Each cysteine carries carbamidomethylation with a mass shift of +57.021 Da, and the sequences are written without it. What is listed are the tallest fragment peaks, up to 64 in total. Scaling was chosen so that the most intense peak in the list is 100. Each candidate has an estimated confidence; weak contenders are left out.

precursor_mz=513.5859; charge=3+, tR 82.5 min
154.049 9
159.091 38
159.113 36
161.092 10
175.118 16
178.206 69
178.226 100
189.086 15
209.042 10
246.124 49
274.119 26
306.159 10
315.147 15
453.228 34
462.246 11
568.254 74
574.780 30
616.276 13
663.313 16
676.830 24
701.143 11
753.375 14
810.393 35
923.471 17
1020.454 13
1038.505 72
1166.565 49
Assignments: y1 +R at 175.12, y2 +M at 306.16, y3 +F at 453.23, y4 +D at 568.25, y5 +K(+114.04) at 810.39, y6 +L at 923.47, y6 2+ at 462.25, y7 +D at 1038.51, y8 +Q at 1166.57, y9 2+ +W at 676.83, b5 at 616.28, y8-H2O 2+ at 574.78, a2 at 159.11, internal SW-CO at 246.12, internal SW at 274.12, internal WQ at 315.15, Imm-W at 159.09
Assignment: VSWQDLK(+114.04)DFMR
Match probability: 99%
Other possibilities: none close
PTMs: a diglycine remnant of ubiquitin on K7 | Formula: C68H103N19O20S | Error: +0.7 ppm | Backbone bonds with an ion: 9 of 10 | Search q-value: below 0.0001 | Source protein: Serine/arginine-rich splicing factor 5 (SRSF5, Q13243) | Species: Homo sapiens | Neutral mass: 1537.736 Da | Residues whose order the peaks leave open: V1-S2

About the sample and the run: The sample derives from Homo sapiens. Digest: trypsin. Spectra were recorded on Orbitrap Fusion Lumos using HCD fragmentation.